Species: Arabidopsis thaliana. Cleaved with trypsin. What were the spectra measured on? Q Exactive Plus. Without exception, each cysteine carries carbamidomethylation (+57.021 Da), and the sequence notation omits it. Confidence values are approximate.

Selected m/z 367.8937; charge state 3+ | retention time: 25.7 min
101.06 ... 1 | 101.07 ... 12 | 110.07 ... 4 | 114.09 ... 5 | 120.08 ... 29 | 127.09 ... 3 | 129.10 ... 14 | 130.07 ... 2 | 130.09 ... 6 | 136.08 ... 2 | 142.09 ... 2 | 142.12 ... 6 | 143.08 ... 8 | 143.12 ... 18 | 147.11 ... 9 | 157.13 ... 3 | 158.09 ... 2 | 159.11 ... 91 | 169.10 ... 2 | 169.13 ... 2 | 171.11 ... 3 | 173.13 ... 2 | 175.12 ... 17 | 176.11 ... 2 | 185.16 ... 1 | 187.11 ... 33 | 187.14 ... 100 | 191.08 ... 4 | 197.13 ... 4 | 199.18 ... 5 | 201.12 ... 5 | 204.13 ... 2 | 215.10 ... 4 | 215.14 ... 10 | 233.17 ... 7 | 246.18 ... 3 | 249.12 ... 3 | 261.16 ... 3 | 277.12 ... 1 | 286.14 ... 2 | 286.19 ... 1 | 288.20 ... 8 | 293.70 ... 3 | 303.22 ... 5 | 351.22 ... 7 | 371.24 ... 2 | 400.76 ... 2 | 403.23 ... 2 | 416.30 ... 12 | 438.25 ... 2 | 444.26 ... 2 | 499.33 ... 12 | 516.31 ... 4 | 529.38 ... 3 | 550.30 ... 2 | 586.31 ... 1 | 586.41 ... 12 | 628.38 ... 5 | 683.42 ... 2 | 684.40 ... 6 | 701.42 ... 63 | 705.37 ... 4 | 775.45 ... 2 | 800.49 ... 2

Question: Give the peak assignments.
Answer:
- 175.12: y1
- 303.22: y2
- 416.30: y3
- 701.42: y6
- 351.22: y6++
- 438.25: y8++
- 158.09: y1-NH3
- 286.19: y2-NH3
- 683.42: y6-H2O
- 684.40: y6-NH3
- 199.18: a2
- 286.14: internal VGE

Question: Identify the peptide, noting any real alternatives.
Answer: LLSSVGEIKR (0.99)

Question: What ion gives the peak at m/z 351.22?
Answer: Ion: y6++. m/z: 351.22. Corresponds to the last 6 residues (VGEIKR), charge 2+.

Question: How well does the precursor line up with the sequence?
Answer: Compared with the calculated m/z (367.8924), the error amounts to +3.5 ppm.

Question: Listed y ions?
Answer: y1, y2, y3, y6 and y8.

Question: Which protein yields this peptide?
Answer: Uncharacterized protein At4g19900 (At4g19900, P0C8Q4), residues 294 to 303 (other genes whose proteins hold it: 3).